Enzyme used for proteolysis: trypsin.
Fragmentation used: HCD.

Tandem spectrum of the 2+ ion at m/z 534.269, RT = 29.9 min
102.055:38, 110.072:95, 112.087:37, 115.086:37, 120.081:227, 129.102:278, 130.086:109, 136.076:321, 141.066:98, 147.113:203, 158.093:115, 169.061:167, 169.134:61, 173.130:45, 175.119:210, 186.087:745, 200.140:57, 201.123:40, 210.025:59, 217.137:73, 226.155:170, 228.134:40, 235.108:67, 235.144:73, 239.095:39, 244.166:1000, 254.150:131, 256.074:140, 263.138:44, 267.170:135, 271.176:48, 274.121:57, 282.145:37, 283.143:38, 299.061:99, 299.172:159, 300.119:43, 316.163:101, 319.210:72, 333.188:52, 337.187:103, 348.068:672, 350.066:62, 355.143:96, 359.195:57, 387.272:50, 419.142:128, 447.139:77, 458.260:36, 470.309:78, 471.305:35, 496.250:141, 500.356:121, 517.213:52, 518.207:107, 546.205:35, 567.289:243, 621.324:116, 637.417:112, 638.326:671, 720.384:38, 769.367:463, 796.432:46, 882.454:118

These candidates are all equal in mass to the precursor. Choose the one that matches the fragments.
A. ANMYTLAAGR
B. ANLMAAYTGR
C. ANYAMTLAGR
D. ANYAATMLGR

Answer: B
Matched b and y ions: 3 for A, 9 for B, 3 for C and 3 for D.

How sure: very high, 99%
Identified fragments:
ion	m/z
imm(R-17)	112.09
imm(Y)	136.08
a2	158.09
b2-17	169.06
y1	175.12
b2	186.09
a3	271.18
int MAA	274.12
b3-17	282.15
b3	299.17
y3-17	316.16
y3	333.19
y4	496.25
y5	567.29
y6	638.33
y7	769.37
y8	882.45